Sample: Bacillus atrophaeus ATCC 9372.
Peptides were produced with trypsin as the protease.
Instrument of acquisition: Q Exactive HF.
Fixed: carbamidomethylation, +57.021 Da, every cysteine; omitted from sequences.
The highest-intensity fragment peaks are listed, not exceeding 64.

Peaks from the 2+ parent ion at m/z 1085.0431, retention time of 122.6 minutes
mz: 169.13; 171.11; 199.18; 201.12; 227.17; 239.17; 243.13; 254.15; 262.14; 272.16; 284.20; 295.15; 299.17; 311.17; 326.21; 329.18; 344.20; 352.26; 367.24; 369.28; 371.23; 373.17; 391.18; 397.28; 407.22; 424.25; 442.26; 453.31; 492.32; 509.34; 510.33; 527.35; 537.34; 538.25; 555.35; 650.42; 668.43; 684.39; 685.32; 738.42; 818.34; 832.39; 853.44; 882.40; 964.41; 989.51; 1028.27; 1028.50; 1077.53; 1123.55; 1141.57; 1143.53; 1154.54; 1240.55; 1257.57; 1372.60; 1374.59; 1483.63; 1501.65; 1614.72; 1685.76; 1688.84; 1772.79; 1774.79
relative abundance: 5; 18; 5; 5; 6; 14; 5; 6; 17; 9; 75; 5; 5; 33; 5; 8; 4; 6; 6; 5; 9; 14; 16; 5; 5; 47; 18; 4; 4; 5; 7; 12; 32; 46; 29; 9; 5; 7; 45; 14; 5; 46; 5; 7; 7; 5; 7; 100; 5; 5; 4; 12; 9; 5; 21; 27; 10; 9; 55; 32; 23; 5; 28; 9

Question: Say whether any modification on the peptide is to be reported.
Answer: No, none.

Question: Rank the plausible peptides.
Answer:
1. GLLLSAIEDNDPVFFFEDK | 0.99

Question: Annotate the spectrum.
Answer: 171.11 b2; 199.18 LL-CO internal; 201.12 LS internal; 227.17 LL internal; 243.13 IE internal; 254.15 LSA-H2O internal; 262.14 y2; 272.16 LSA internal; 284.20 b3; 295.15 FF internal; 344.20 PVF internal; 369.28 a4; 373.17 y3-H2O; 391.18 y3; 397.28 b4; 527.35 a6; 537.34 b6-H2O; 538.25 y4; 555.35 b6; 650.42 b7-H2O; 668.43 b7; 685.32 y5; 832.39 y6; 1028.50 y8; 1123.55 b11-H2O; 1141.57 b11; 1143.53 y9; 1240.55 y10-NH3; 1257.57 y10; 1372.60 y11; 1483.63 y12-H2O; 1501.65 y12; 1614.72 y13; 1685.76 y14; 1772.79 y15

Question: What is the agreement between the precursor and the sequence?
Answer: By calculation the m/z is 1085.0412, which means an error of +1.8 ppm.

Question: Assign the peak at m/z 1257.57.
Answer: m/z 1257.57: y10, the last 10 residues (NDPVFFFEDK), charge 1+.

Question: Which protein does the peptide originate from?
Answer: Acetoin dehydrogenase E1 component TPP-dependent subunit beta (BATR1942_01645, A0ABM5LTX2), residues 169 to 187.